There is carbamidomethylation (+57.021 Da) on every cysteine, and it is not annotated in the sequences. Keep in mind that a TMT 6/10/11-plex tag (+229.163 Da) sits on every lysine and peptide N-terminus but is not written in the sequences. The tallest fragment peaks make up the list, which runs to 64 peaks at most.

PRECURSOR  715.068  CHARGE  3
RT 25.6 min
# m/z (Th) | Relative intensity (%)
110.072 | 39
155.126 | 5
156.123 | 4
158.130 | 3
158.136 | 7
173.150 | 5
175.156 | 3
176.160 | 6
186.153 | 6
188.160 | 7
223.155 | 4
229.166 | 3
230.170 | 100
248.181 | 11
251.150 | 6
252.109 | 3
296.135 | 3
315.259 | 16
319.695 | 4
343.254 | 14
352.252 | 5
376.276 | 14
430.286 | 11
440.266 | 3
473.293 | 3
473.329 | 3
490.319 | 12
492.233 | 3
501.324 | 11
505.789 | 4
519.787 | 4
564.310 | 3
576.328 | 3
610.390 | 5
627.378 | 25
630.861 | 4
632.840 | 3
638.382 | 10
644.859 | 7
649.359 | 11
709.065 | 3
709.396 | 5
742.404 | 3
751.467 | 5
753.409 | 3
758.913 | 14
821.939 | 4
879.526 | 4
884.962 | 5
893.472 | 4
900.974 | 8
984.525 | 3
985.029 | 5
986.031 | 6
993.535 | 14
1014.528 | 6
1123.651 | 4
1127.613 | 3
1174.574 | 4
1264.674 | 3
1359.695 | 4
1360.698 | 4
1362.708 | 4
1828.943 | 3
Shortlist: unknown
Precursor neutral mass: 2142.182 Da

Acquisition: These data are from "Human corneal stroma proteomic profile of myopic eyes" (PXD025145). The specimen is from Homo sapiens. Cross-sectional case-control study comparing the corneal stroma proteome of eyes with low versus high myopia, using lenticules removed during small incision lenticule extraction surgery. Nine eyes per group were pooled into three mixtures per group, labelled with TMT and analysed together in one multiplex split into fractions; key proteins were validated by PRM. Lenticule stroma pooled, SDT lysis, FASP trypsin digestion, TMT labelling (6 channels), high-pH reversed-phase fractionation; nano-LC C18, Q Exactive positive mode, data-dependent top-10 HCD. The sample: run type: fraction series; material: corneal stroma tissue (surgical lenticule); clinical group: myopia; tmt channels: low myopia (3 pools) and high myopia (3 pools); fraction: fraction 14. Protease: trypsin. MS/MS on Q Exactive, fragmentation by HCD.